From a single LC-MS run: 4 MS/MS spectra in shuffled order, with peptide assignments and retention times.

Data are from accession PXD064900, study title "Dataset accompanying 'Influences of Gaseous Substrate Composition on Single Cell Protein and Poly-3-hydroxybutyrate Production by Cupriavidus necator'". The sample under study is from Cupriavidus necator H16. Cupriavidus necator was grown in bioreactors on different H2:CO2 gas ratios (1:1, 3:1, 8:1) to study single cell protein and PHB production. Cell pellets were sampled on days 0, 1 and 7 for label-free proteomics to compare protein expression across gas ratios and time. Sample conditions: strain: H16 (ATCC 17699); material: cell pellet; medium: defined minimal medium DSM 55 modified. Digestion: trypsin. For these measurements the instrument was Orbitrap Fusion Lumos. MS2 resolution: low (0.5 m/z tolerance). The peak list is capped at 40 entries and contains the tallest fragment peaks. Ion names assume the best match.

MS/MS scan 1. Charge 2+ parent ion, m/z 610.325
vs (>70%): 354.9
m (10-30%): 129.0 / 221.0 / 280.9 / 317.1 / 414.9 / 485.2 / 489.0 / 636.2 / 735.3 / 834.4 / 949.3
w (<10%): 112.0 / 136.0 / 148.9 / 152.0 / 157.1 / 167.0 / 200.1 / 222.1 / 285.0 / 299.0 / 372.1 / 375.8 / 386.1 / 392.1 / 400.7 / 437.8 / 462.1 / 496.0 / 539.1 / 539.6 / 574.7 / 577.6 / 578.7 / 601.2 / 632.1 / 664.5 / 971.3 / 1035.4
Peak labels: {"317.1": "y3 +AAR", "489.0": "y5 +GD", "636.2": "y6 +F", "735.3": "y7 +V", "834.4": "y8 +V", "949.3": "y9 +D", "539.1": "y10++ +K", "574.7": "y11++ +A", "386.1": "b4", "485.2": "b5 +V", "157.1": "y1-H2O", "601.2": "precursor-H2O++"}
Proposed peptide: AAKDVVFGDAAR 99%
tR = 52.2 min

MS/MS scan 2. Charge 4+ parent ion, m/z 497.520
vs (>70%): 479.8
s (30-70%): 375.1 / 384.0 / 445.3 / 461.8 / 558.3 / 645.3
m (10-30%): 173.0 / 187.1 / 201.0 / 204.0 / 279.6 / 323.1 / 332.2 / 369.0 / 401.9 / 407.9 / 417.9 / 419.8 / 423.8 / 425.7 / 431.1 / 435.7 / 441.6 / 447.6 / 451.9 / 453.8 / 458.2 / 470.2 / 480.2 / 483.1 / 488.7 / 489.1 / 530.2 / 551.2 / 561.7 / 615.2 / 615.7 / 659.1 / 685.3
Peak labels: {"204.0": "y2 +GK", "332.2": "y3 +K", "445.3": "y4 +I", "558.3": "y5 +L", "279.6": "y5++", "645.3": "y6 +S", "530.2": "y10++", "375.1": "b3 +M[+15.9949]KV", "685.3": "b5 +FY", "615.2": "b10++"}
Proposed peptide: M[+15.9949]KVFYDKDADLSLIKGK 99%
tR = 87.4 min

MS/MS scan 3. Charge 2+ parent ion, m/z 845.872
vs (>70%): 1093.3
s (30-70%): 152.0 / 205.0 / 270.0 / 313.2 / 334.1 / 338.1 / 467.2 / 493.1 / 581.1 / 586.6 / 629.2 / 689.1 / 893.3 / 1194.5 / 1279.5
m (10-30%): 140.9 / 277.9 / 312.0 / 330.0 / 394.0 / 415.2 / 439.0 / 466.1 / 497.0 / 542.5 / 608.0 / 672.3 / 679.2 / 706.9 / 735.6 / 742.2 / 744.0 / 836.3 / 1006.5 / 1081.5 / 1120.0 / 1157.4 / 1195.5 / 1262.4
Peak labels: {"493.1": "y4", "608.0": "y5 +D", "679.2": "y6 +A", "893.3": "y8 +DV", "1006.5": "y9 +I", "1093.3": "y10 +S", "1194.5": "y11 +T", "744.0": "y13++ +EY", "205.0": "b2 +M[+15.9949]G", "334.1": "b3 +E", "497.0": "b4 +Y", "1195.5": "y11 isotope"}
Proposed peptide: M[+15.9949]GEYTSIDVADGNFR 99%
tR = 92.0 min

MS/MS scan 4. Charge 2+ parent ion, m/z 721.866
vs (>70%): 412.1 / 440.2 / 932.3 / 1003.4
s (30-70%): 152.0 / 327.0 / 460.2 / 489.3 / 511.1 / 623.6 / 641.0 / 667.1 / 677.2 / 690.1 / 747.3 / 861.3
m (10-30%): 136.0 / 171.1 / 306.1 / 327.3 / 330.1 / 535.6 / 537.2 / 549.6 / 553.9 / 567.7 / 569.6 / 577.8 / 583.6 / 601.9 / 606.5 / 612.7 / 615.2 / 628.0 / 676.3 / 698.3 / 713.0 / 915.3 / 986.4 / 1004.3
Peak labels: {"460.2": "y4", "676.3": "y6 +SE", "747.3": "y7 +A", "861.3": "y8 +N", "932.3": "y9 +A", "1003.4": "y10 +A", "327.0": "b4", "440.2": "b5 +L", "511.1": "b6 +A", "915.3": "y9-NH3", "986.4": "y10-NH3", "713.0": "precursor-H2O++", "1004.3": "y10 isotope"}
Proposed peptide: [-17.0265]-QASGLAANASETALR 99%
tR = 89.0 min